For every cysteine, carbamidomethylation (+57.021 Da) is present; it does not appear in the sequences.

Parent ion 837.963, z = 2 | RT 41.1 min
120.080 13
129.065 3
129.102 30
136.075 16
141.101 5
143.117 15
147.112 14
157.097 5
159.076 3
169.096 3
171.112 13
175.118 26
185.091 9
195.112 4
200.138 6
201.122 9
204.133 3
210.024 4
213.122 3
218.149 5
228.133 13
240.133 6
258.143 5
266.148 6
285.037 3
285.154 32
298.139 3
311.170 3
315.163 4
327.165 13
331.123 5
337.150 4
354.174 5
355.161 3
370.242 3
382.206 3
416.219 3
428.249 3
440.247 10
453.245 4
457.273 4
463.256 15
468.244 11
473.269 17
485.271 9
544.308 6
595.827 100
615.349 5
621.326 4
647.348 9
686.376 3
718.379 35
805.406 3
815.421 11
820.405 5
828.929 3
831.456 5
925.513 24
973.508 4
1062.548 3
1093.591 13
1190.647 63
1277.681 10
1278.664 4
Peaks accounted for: y1 +K = 147.112, y2 +A = 218.149, y5 +P[Oxidation]AA = 473.269, y6 +A = 544.308, y7 +A = 615.349, y8 +A = 686.376, y11 +PAA = 925.513, y11(2+) = 463.256, y13 +PA = 1093.591, y14 +P = 1190.647, y14(2+) = 595.827, y15 +S = 1277.681, b2 +GL = 171.112, b3 +N = 285.154, b5 +LS = 485.271, y1-H2O = 129.102, y2-H2O = 200.138, y2-NH3 = 201.122, b5-NH3 = 468.244, a2 = 143.117, a5 = 457.273, internal PA-CO = 141.101, internal SP-CO = 157.097, internal PA = 169.096, internal SP = 185.091, internal PP = 195.112, internal LN = 228.133, internal APA = 240.133, internal PPA = 266.148, internal APAA = 311.170, internal NLS = 315.163, internal AAAP[Oxidation] = 327.165, internal PAAAA = 382.206, internal LNLS = 428.249, internal PAAAAA = 453.245
Hits:
#1 GLNLSPPAPAAAAAP[Oxidation]AAAK (prob. 70%)
Precursor neutral mass: 1673.911 Da

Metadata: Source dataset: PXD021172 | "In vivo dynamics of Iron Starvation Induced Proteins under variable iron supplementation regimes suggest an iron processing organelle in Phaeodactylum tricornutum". The origin of the sample is Phaeodactylum tricornutum. The sample: material: cells. Protein cleavage by trypsin. Acquisition instrument: Q Exactive Plus.